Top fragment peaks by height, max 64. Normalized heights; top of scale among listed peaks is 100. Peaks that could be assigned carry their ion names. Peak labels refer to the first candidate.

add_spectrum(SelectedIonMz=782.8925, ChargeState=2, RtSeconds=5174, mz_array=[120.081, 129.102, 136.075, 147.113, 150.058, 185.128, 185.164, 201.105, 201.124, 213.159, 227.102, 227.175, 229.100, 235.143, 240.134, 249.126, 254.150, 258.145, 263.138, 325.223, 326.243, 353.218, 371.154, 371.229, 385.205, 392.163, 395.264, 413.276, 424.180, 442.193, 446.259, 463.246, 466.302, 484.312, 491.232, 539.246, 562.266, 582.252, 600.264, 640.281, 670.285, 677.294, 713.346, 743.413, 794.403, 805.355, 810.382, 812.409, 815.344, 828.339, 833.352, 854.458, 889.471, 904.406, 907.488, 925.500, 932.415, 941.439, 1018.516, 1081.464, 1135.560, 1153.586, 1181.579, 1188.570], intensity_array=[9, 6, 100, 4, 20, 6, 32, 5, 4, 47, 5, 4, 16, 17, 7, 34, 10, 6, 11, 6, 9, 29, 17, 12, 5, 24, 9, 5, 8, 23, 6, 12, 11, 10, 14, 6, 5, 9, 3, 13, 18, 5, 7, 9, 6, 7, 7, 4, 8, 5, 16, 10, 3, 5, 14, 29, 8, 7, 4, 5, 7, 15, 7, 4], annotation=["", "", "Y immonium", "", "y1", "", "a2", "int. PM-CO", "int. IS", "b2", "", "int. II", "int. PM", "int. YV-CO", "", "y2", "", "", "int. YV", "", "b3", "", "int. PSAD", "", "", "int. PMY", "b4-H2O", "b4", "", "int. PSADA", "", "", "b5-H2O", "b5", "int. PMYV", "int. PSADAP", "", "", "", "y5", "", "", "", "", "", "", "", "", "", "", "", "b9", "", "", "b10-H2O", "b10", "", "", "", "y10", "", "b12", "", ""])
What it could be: {"VIISAPSADAPMYVM": "near certain, 99%"}
PTMs: none
Precursor mass error: +1.8 ppm
Backbone bonds with an ion: 9 of 14
Protein's organism: Sordaria macrospora
Neutral mass: 1563.770 Da
Order not shown by the fragments: V1-I2, P6-D9, P11-M12

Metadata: Sample origin: Sordaria macrospora. The proteins were cleaved with trypsin.